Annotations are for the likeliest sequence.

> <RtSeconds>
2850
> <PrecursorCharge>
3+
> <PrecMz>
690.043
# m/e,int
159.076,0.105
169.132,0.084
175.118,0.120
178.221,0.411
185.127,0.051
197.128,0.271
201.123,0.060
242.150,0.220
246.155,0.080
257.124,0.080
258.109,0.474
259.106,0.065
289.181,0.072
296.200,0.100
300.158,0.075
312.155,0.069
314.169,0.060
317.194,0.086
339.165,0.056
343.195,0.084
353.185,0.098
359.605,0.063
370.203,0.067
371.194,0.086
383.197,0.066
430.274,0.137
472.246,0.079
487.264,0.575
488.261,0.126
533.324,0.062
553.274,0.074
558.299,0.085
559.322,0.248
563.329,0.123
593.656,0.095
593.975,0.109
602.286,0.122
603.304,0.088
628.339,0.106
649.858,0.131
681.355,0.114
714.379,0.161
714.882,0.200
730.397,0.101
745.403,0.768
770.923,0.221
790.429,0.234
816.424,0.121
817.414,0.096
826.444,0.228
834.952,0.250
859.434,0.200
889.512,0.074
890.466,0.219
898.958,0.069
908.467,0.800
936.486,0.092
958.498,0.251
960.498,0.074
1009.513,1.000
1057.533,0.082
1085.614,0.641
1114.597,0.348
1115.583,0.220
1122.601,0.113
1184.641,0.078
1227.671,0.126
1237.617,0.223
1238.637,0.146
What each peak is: 175.118 y1, 487.264 y5, 602.286 y6, 730.397 y7, 859.434 y8, 958.498 y9, 1114.597 y11, 1227.671 y12, 649.858 y13++, 714.379 y14++, 770.923 y15++, 834.952 y16++, 159.076 b2, 890.466 b17++, 826.444 y16-NH3++, 383.197 b4-NH3, 242.150 internal-ALG, 314.169 internal-LEA, 353.185 internal-QLE-H2O, 371.194 internal-QLE, 714.882 y14++ isotope
Top candidate: SALQQLEALGVVEKDPTGGR
Certainty: confident
Modified residues: none
Chemical formula: C88H150N26O31
Intensity explained: 31%
Bond coverage: 14 of 19
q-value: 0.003
Precursor neutral mass: 2067.107 Da
Order not shown by the fragments: S1-A2, L3-Q4, G10-V11, P16-T17

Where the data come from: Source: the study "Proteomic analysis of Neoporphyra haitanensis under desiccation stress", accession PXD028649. Sample organism: Pyropia haitanensis. The study asks how the intertidal red alga Neoporphyra haitanensis responds at the protein level to desiccation and rehydration cycling. Thalli were air-dried to set relative water contents and then rehydrated. These runs compare fully hydrated thalli with thalli dried to 5% relative water content, using label-free proteomics. Experimental condition: material: thalli; treatment: hydrated (control). The proteins underwent trypsin digestion. Fragment spectra were generated by HCD and measured on Orbitrap Fusion Lumos.